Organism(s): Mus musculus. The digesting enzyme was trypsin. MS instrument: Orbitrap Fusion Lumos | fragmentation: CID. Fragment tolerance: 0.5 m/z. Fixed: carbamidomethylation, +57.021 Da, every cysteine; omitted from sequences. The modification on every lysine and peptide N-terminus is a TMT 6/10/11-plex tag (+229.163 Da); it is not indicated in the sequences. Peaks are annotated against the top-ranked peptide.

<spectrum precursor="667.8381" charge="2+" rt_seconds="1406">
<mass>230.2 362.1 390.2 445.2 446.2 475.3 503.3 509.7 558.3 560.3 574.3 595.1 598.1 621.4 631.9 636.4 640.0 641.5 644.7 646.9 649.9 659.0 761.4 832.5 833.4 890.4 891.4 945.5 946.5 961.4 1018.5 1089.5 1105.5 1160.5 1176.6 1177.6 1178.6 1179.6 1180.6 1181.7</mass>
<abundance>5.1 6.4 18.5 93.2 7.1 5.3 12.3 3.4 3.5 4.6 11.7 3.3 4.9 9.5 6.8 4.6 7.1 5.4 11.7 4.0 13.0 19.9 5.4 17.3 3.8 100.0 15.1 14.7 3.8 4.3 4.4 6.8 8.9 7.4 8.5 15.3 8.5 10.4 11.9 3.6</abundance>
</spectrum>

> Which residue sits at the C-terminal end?
Arginine, written R.

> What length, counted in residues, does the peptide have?
It has 11 residues.

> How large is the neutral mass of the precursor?
1333.662 Da, obtained as 2 × (m/z − 1.00728).

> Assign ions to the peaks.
[(445.2, "y5"), (560.3, "y6 +D"), (761.4, "y8 +SN"), (832.5, "y9 +A"), (945.5, "y10 +I"), (390.2, "b1 +C"), (503.3, "b2 +I"), (574.3, "b3 +A"), (890.4, "b6 +SND"), (961.4, "b7 +A"), (1018.5, "b8 +G"), (1089.5, "b9 +A"), (1160.5, "b10 +A"), (362.1, "a1"), (475.3, "a2"), (659.0, "parent-18^2+"), (446.2, "y5 isotope"), (833.4, "y9 isotope"), (891.4, "b6 isotope"), (946.5, "y10 isotope")]

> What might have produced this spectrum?
CIASNDAGAAR, 99%

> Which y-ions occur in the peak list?
y5, y6, y8, y9 and y10.

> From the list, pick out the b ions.
b1, b2, b3, b6, b7, b8, b9 and b10.